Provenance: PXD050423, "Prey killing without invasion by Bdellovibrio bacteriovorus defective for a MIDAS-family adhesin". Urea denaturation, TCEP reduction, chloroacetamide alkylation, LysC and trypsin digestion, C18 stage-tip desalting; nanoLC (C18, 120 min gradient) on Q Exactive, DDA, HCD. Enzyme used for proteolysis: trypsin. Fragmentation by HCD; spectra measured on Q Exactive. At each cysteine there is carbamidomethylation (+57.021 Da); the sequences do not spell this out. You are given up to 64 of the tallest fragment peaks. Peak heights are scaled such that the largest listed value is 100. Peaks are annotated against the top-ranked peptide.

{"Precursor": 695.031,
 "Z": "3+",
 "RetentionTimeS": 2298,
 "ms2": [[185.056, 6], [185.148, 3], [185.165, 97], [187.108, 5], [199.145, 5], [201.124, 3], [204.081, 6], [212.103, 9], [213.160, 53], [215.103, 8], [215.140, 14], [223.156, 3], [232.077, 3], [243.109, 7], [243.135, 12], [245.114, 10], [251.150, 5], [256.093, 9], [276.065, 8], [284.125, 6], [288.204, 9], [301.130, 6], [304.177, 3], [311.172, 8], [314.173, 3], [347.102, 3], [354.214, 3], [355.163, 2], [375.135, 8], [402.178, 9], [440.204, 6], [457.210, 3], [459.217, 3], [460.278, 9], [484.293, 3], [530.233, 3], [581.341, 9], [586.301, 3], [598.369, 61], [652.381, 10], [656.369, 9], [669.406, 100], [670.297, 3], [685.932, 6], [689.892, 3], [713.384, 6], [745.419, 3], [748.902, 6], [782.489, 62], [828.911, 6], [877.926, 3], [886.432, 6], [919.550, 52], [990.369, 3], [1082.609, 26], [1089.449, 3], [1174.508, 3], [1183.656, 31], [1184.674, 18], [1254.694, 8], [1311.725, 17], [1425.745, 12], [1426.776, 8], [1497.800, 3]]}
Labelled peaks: 288.204 is y(2) +LR, 598.369 is y(5) +PNV, 669.406 is y(6) +A, 782.489 is y(7) +I, 919.550 is y(8) +H, 460.278 is y(8)^2, 1082.609 is y(9) +Y, 1183.656 is y(10) +T, 1254.694 is y(11) +A, 1311.725 is y(12) +G, 656.369 is y(12)^2, 1425.745 is y(13) +N, 713.384 is y(13)^2, 748.902 is y(14)^2 +A, 828.911 is y(15)^2 +C, 886.432 is y(16)^2 +D, 213.160 is b(2) +IV, 484.293 is y(4)-17, 581.341 is y(5)-17, 652.381 is y(6)-17, 877.926 is y(16)-17^2, 185.165 is a(2), 187.108 is int VD-28, 199.145 is int VV, 204.081 is int CA-28, 212.103 is int PN, 215.103 is int VD, 223.156 is int HI-28, 232.077 is int CA, 243.109 is int ANG, 251.150 is int HI, 276.065 is int DC, 301.130 is int YH, 311.172 is int PNV, 314.173 is int VVD, 347.102 is int DCA, 375.135 is int VDC, 402.178 is int TYH
Shortlist:
1. IVVDCANGATYHIAPNVLR (confidence 99%)
Modifications: only the fixed ones; Elemental formula: C91H147N27O27S; Monoisotopic mass: 2082.0680 Da; Matched intensity: 83%; Backbone bonds with an ion: 14 of 18; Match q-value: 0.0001